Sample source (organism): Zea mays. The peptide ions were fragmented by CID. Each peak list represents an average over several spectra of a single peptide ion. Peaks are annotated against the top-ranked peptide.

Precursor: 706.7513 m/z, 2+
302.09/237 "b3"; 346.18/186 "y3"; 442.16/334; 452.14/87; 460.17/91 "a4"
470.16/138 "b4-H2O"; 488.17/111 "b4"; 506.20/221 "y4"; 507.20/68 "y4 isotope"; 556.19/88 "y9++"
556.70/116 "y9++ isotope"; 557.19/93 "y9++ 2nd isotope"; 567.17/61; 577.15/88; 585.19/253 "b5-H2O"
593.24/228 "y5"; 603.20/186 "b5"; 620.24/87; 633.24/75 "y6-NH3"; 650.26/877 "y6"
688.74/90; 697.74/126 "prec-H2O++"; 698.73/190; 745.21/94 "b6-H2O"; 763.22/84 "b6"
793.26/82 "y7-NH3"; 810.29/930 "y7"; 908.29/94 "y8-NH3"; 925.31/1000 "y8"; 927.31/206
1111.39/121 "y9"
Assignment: EGDWDC(+57.02)GSC(+57.02)GNR
ID confidence: firm
Theoretical neutral mass: 1411.4881 Da | Matched intensity: 83% | Backbone bonds with an ion: 7 of 11 | Order not shown by the fragments: E1-D3, G10-R12